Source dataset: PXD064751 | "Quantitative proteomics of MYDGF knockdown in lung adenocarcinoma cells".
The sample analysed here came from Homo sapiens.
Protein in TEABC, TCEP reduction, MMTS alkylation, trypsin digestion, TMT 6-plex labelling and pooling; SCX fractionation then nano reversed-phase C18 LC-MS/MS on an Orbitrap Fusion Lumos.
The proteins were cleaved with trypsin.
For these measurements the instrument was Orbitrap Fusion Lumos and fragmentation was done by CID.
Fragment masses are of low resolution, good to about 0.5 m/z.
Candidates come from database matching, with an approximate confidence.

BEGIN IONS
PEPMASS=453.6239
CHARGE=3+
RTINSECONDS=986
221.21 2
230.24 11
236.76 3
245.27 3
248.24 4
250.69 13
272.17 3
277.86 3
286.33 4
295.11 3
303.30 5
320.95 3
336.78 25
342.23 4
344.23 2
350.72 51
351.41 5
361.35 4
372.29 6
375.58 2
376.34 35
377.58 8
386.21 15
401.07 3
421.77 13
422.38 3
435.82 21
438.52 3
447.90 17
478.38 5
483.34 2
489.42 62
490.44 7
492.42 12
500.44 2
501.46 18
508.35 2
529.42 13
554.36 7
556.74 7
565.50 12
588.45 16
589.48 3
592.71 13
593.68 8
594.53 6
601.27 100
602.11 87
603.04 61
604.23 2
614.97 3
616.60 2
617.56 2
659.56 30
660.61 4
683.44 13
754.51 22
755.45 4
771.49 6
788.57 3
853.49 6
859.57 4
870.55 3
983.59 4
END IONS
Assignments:
- 376.34: y1
- 489.42: y2
- 588.45: y3
- 659.56: y4
- 788.57: y5
- 859.57: y6
- 508.35: y7^2
- 344.23: b1
- 500.44: b2
- 250.69: b2^2
- 350.72: b4^2
- 771.49: b5
- 870.55: b6
- 435.82: b6^2
- 983.59: b7
- 492.42: b7^2
- 554.36: b3-NH3
- 683.44: b4-NH3
- 421.77: y6-NH3^2 or y6-H2O^2
- 447.90: parent-H2O^3
- 490.44: y2 iso1
- 589.48: y3 iso1
- 660.61: y4 iso1
ID: (tmt)-NRAEAVLK(tmt)
Estimated probability: 0.99
Chemical formula: C54[13C]8H109N15[15N]2O16
Precursor mass error: +3.8 ppm
Matched intensity: 40%
Bonds covered: 7 of 7
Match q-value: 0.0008
Source protein: Ubiquitin-like modifier-activating enzyme 6 (UBA6, A0AVT1)
Position in protein: 117-124
Species: Homo sapiens
Observed mass: 1357.850 Da